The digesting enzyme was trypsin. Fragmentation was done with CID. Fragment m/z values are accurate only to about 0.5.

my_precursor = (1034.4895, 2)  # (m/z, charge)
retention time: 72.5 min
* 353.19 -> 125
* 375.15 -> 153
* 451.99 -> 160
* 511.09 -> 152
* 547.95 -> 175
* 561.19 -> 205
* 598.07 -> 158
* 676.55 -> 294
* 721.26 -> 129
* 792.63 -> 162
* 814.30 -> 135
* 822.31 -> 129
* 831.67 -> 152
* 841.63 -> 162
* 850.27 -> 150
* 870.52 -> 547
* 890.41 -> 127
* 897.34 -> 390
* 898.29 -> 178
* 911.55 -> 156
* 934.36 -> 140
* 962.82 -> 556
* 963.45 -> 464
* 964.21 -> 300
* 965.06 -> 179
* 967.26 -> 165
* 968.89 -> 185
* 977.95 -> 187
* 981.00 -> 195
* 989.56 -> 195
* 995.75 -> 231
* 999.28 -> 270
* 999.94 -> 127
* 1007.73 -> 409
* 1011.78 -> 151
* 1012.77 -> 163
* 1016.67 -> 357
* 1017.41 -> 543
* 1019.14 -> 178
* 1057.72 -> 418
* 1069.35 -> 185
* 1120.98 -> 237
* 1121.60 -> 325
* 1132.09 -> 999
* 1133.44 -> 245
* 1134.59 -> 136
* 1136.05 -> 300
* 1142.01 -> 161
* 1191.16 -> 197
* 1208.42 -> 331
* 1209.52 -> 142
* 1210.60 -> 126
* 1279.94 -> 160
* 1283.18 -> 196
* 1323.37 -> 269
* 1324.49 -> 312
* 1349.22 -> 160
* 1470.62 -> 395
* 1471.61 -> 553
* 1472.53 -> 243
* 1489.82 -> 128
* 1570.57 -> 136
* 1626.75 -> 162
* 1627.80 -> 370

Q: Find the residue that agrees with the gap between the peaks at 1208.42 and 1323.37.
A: Observed 114.95, residue mass 115.03, matched to aspartate (D).

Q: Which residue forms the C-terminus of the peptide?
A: Lysine, K.

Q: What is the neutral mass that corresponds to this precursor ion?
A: With 1.00728 as the proton mass, (m/z − 1.00728) × 2 = 2066.964 Da.

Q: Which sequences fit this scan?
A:
1. AQEIGVFDGM[+15.9949]NTLDWVEK (prob. 99%)

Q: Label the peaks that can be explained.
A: y3 (375.15), y4 (561.19), b6 (598.07), y15++ (870.52), y7 (890.41), y9-H2O (1133.44), y9-H2O M+1 (1134.59), y10 (1208.42), y10 M+1 (1209.52), y11 (1323.37), y12 (1470.62), y14 (1626.75)

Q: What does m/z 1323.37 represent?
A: m/z 1323.37 is identified as y11, representing the last 11 residues (DGMNTLDWVEK), charge 1+.

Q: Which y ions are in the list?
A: y3, y4, y7, y10, y11, y12, y14 and y15.